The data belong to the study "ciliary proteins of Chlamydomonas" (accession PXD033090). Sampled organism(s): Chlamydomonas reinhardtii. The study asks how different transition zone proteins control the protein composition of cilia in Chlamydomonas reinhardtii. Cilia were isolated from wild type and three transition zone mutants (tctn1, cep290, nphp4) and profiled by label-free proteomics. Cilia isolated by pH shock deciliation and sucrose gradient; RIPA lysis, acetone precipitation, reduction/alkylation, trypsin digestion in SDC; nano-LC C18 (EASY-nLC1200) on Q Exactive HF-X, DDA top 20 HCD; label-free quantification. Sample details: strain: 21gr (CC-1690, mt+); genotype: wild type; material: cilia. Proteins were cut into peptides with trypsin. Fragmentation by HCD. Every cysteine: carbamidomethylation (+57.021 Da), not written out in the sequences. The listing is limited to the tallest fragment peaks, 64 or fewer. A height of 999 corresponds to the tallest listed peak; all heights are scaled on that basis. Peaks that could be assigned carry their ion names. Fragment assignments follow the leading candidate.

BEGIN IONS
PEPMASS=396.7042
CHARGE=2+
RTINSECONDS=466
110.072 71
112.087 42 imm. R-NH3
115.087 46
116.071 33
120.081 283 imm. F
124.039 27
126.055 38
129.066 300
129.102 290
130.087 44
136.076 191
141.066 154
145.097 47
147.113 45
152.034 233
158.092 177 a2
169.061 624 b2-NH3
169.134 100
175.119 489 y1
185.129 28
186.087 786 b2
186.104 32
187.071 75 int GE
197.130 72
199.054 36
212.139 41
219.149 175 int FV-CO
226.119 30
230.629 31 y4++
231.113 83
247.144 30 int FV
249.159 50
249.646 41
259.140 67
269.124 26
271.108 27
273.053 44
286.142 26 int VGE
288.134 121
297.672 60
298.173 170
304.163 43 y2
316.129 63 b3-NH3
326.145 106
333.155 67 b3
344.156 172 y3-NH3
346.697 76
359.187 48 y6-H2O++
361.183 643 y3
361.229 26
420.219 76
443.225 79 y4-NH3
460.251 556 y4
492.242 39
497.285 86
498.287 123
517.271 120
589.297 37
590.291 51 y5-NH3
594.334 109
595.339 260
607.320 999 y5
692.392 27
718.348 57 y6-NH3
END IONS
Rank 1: GQFVGER
P(correct): 99%
Other candidates: none
Chemical formula: C34H53N11O11
Mass error: +1.6 ppm
Matched intensity: 60%
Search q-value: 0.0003
Protein's organism: Chlamydomonas reinhardtii
Residues the ladder does not order: G1-Q2